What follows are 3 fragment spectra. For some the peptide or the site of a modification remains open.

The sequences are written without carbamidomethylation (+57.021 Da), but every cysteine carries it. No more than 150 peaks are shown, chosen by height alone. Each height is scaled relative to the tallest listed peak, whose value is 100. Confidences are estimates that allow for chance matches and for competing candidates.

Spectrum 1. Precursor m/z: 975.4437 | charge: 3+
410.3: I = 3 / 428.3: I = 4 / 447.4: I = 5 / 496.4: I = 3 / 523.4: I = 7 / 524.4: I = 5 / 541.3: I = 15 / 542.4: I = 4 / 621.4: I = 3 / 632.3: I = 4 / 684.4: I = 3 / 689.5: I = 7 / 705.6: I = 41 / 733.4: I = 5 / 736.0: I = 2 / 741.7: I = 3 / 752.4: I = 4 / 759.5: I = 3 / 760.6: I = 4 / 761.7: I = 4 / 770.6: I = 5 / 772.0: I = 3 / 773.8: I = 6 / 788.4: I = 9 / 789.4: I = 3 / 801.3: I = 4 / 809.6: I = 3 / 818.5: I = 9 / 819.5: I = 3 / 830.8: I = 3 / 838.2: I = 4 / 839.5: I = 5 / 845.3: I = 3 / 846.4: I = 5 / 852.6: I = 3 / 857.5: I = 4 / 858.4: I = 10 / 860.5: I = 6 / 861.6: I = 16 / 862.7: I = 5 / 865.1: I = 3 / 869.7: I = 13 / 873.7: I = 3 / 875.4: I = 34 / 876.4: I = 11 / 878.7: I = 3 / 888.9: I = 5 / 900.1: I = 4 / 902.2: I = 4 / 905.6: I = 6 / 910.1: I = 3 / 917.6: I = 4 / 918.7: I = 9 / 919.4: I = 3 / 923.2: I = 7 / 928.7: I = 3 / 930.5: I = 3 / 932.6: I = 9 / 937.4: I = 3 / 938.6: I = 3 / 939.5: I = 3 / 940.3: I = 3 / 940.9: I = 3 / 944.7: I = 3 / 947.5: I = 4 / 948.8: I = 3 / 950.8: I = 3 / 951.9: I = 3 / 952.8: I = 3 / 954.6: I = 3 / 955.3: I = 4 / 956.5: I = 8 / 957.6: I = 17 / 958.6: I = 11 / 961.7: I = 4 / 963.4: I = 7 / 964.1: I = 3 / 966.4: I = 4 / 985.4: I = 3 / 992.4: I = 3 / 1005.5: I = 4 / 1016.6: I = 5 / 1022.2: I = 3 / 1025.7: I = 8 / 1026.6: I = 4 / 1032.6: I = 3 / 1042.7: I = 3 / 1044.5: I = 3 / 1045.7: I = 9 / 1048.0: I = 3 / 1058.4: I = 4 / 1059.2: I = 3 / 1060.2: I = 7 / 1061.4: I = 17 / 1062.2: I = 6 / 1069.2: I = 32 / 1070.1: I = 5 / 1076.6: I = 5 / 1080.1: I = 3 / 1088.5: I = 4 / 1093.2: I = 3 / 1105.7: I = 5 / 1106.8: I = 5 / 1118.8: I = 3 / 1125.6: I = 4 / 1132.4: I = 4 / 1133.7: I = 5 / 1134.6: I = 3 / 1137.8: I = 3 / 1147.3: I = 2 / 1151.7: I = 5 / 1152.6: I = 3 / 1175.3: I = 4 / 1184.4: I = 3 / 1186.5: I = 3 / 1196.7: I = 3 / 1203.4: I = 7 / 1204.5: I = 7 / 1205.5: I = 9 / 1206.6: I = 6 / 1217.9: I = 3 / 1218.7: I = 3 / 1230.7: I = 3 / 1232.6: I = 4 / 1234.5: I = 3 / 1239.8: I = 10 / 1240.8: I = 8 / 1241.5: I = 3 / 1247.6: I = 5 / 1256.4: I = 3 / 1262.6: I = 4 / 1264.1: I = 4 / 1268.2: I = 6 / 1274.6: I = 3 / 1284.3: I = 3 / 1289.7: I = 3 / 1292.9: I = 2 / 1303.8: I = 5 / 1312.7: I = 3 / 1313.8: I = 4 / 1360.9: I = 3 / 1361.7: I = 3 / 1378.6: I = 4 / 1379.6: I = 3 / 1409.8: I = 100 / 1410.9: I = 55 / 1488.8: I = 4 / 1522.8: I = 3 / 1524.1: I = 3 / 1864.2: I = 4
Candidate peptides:
* GVSSIACISVNDPFVMDAWGENQGAN[+0.9840]GK	strong
Monoisotopic mass: 2923.3117 Da
Bonds covered: 10 of 27
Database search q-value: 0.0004
Taxon: Magallana gigas
Measured neutral mass: 2923.309 Da
Order not fixed by the main ion series: G1-A6, C7-I8, S9-N11, P13-V15, W19-G20, E21-Q23, G24-K28
Interpreted peaks: 788.4 -> b8, 789.4 -> b8 iso1, 818.5 -> y8, 819.5 -> y8 iso1, 858.4 -> y9-NH3 or b9-NH3, 861.6 -> y16^2+, 875.4 -> y9 or b9, 918.7 -> y17^2+, 932.6 -> b18^2+, 956.5 -> b10-H2O, 1061.4 -> y10, 1062.2 -> y10 iso1, 1069.2 -> y20^2+, 1088.5 -> b11, 1132.4 -> y11, 1186.5 -> b12-NH3, 1205.5 -> y22^2+, 1239.8 -> b23^2+, 1247.6 -> y12, 1378.6 -> y13, 1379.6 -> y13 iso1

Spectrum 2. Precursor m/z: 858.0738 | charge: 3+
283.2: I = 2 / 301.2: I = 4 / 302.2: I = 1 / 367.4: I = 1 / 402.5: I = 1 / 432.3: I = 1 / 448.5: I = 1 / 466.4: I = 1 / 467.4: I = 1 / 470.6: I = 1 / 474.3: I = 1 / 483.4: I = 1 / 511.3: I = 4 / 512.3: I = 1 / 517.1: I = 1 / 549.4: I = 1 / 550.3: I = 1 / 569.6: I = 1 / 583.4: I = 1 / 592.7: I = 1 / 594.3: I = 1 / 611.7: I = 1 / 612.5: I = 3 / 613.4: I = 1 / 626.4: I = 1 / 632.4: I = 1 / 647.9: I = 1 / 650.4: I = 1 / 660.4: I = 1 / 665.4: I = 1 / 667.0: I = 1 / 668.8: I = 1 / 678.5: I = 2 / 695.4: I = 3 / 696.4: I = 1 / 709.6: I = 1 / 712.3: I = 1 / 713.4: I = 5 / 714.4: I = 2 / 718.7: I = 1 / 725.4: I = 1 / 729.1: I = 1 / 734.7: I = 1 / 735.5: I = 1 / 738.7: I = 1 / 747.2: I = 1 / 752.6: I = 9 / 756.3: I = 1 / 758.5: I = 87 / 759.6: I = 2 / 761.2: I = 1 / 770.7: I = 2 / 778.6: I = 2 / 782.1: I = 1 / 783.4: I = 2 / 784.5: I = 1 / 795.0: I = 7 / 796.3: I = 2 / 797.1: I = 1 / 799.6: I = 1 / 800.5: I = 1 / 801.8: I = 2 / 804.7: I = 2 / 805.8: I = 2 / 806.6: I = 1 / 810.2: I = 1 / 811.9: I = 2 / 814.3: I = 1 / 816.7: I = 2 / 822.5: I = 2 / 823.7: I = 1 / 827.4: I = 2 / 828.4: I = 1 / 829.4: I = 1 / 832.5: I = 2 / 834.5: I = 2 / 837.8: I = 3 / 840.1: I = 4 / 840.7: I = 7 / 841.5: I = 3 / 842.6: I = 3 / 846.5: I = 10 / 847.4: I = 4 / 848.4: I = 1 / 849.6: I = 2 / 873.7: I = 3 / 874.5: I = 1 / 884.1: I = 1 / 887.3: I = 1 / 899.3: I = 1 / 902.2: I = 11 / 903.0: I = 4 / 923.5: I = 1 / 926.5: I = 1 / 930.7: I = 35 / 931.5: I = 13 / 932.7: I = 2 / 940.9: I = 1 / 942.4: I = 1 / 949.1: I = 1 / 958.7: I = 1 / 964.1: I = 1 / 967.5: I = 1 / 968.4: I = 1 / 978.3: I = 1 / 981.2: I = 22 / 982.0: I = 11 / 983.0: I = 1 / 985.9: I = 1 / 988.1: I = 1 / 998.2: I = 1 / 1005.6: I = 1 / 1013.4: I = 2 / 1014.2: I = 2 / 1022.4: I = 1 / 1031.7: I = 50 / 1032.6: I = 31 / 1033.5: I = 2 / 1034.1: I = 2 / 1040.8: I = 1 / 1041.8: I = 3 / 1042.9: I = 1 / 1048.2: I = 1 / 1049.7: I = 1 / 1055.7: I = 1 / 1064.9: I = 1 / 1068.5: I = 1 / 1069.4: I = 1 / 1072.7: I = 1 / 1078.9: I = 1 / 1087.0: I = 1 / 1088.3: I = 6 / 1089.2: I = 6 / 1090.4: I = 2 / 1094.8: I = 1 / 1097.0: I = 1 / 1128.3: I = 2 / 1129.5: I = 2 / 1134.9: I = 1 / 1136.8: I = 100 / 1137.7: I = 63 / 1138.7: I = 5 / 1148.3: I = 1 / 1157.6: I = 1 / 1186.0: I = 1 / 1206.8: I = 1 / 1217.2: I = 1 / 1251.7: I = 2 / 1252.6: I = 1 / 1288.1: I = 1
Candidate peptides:
* N[+0.9840]GQPITTGGNYETTYIEGASDKVR	strong
* NGQ[+0.9840]PITTGGNYETTYIEGASDKVR	very weak
Monoisotopic mass: 2571.2089 Da
Bonds covered: 8 of 23
Measured neutral mass: 2571.200 Da
Order not fixed by the main ion series: N1-Q3, N10-T14, Y15-R24
Interpreted peaks (best match): 283.2 -> b3-H2O, 301.2 -> b3, 511.3 -> b5, 512.3 -> b5 iso1, 612.5 -> b6, 613.4 -> b6 iso1, 695.4 -> b7-H2O, 696.4 -> b7-H2O iso1, 713.4 -> b7, 714.4 -> b7 iso1, 758.5 -> y21^3+, 827.4 -> b9, 828.4 -> b9 iso1, 873.7 -> y15^2+, 902.2 -> y16^2+, 930.7 -> y17^2+, 981.2 -> y18^2+, 1031.7 -> y19^2+, 1088.3 -> y20^2+, 1136.8 -> y21^2+, 1137.7 -> y10, 1138.7 -> y10 iso1

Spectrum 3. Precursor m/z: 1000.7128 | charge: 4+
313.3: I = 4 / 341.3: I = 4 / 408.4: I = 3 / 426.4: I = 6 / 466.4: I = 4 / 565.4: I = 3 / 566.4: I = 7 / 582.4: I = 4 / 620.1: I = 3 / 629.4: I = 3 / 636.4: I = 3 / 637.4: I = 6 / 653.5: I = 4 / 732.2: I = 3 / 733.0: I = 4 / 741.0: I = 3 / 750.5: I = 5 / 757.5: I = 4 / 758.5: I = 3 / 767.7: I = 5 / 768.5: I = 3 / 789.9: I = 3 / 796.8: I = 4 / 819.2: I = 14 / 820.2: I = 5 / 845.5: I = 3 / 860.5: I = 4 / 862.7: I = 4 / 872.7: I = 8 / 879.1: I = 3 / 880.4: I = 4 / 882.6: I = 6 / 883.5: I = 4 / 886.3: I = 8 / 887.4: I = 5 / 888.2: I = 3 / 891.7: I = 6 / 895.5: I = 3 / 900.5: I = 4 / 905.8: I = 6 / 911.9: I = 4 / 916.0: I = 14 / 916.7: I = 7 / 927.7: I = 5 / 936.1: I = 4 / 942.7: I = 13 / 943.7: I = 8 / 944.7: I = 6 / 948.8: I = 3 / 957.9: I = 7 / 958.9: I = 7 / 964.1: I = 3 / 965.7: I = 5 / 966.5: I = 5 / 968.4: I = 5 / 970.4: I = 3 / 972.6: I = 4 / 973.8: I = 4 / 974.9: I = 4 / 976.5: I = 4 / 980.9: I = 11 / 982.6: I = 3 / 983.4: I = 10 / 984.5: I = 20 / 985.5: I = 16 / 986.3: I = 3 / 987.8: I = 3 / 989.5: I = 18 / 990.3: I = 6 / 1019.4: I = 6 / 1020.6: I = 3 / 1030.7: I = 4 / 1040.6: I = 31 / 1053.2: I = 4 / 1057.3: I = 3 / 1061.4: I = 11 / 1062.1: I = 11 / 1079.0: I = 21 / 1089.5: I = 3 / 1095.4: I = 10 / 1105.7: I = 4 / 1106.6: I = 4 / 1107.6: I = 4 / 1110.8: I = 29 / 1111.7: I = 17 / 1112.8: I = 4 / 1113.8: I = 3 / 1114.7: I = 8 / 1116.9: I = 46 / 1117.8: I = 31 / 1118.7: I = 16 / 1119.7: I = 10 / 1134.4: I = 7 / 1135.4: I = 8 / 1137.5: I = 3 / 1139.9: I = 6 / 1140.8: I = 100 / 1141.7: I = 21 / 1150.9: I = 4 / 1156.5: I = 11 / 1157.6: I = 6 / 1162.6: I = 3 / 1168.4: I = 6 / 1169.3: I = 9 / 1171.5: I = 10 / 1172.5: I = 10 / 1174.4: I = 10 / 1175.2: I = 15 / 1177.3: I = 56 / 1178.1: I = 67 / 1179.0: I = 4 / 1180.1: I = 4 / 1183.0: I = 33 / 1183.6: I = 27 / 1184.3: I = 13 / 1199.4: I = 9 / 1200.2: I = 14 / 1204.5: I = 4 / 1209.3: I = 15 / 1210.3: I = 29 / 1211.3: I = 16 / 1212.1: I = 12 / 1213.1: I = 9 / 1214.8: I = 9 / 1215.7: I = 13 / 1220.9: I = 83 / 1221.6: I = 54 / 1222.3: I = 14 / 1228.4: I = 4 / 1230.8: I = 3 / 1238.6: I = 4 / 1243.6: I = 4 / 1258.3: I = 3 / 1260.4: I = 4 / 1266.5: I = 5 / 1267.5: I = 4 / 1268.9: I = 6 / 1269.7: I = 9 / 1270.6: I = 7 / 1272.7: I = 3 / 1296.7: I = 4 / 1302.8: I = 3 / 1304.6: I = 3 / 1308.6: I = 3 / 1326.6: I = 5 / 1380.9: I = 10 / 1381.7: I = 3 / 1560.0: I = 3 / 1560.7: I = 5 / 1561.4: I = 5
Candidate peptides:
* LGGILQANDGNCHLDSN[+0.9840]GM[+15.9949]YTDSSNKDYPSLSQIAVK	weak
* LGGILQANDGNCHLDSNGM[+15.9949]YTDSSN[+0.9840]KDYPSLSQIAVK	very weak
* LGGILQ[+0.9840]ANDGNCHLDSNGM[+15.9949]YTDSSNKDYPSLSQIAVK	very weak
Measured neutral mass: 3998.822 Da
Interpreted peaks (best match): 341.3 -> b4, 582.4 -> b6, 653.5 -> b7, 819.2 -> y15^2+, 845.5 -> y8, 882.6 -> b9, 942.7 -> y9, 943.7 -> y9 iso1, 983.4 -> y26^3+, 1040.6 -> y28^3+, 1105.7 -> y10, 1106.6 -> y10 iso1, 1110.8 -> y20^2+, 1116.9 -> y30^3+, 1183.0 -> b22^2+ or y32^3+, 1220.9 -> y11 or y33^3+

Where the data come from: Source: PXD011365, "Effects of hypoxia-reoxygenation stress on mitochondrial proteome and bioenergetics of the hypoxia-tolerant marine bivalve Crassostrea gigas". The sample was sourced from Magallana gigas. The protease here was trypsin. Fragment tolerance: 0.5 m/z.